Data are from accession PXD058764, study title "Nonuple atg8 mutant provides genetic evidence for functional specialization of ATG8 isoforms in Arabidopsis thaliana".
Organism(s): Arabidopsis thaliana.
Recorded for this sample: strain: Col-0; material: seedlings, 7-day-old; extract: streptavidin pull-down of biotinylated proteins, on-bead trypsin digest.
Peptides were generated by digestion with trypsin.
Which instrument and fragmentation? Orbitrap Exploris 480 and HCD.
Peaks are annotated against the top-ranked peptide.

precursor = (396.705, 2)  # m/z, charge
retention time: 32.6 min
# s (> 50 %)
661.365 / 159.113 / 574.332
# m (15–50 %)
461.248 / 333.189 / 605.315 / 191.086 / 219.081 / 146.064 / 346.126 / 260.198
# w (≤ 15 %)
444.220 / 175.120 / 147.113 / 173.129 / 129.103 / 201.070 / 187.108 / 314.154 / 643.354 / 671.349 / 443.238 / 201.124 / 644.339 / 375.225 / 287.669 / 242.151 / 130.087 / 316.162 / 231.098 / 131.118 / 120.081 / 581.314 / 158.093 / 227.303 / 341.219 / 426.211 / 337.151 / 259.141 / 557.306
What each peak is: 158.093 = y1-NH3; 173.129 = int. SL-CO; 175.120 = y1; 191.086 = a2; 201.070 = b2-H2O; 201.124 = int. SL; 219.081 = b2; 242.151 = int. LQ; 259.141 = y2-NH3; 287.669 = y5^2+; 314.154 = b3-H2O; 316.162 = y3-NH3; 333.189 = y3; 443.238 = y4-H2O; 444.220 = y4-NH3; 461.248 = y4; 557.306 = y5-NH3; 574.332 = y5; 643.354 = y6-H2O; 644.339 = y6-NH3; 661.365 = y6
Sequences that fit:
#1 MSLQGTR | 99%
Mods: none
Theoretical neutral mass: 791.3960 Da
Matched intensity: 64%
Cleavages seen: 5 of 6
Order not fixed by the main ion series: G5-T6